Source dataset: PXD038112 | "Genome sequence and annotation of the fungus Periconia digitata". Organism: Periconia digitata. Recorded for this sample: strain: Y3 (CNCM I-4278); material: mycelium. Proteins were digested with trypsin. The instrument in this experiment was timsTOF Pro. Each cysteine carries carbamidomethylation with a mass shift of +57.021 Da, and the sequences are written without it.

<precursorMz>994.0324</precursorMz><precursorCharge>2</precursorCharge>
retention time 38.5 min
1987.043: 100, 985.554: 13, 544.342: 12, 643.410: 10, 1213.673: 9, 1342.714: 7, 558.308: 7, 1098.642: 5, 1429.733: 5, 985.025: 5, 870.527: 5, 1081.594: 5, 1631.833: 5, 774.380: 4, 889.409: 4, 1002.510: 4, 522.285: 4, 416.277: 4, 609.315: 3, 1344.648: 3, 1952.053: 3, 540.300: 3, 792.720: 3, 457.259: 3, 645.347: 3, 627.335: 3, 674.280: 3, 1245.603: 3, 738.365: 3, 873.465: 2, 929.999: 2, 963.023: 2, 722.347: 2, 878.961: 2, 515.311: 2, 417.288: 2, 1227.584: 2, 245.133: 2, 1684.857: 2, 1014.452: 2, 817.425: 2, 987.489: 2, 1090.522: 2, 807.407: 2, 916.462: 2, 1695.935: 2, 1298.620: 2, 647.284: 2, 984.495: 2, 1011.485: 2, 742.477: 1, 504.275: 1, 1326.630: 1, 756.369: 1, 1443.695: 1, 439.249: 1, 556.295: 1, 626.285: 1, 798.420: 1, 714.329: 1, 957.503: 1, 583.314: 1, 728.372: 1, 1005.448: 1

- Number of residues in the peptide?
  It has 18 residues.

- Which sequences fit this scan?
  ELLTTSEDLDQVVQLVGK, probability 0.99

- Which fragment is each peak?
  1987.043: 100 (parent+), 985.554: 13 (y9+), 544.342: 12 (y5+), 643.410: 10 (y6+), 1213.673: 9 (y11+), 1342.714: 7 (y12+), 558.308: 7 (b5+), 1098.642: 5 (y10+), 1429.733: 5 (y13+), 985.025: 5 (parent-H2O++), 870.527: 5 (y8+), 1081.594: 5 (?), 1631.833: 5 (y15+), 774.380: 4 (b7+), 889.409: 4 (b8+), 1002.510: 4 (b9+), 522.285: 4 (?), 416.277: 4 (y4+), 609.315: 3 (?), 1344.648: 3 (b12+), 1952.053: 3 (?), 540.300: 3 (b5-H2O+), 792.720: 3 (?), 457.259: 3 (b4+), 645.347: 3 (b6+), 627.335: 3 (b6-H2O+), 674.280: 3 (?), 1245.603: 3 (?), 738.365: 3 (?), 873.465: 2 (?), 929.999: 2 (?), 963.023: 2 (?), 722.347: 2 (?), 878.961: 2 (?), 515.311: 2 (?), 417.288: 2 (?), 1227.584: 2 (b11-H2O+), 245.133: 2 (?), 1684.857: 2 (b15+), 1014.452: 2 (?), 817.425: 2 (?), 987.489: 2 (?), 1090.522: 2 (?), 807.407: 2 (y15-H2O++), 916.462: 2 (?), 1695.935: 2 (?), 1298.620: 2 (?), 647.284: 2 (?), 984.495: 2 (b9-H2O+), 1011.485: 2 (?), 742.477: 1 (y7+), 504.275: 1 (?), 1326.630: 1 (b12-H2O+), 756.369: 1 (b7-H2O+), 1443.695: 1 (b13+), 439.249: 1 (b4-H2O+), 556.295: 1 (?), 626.285: 1 (?), 798.420: 1 (?), 714.329: 1 (?), 957.503: 1 (?), 583.314: 1 (?), 728.372: 1 (?), 1005.448: 1 (?)

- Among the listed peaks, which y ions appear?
  y4, y5, y6, y7, y8, y9, y10, y11, y12, y13 and y15.

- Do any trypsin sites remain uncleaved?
  No.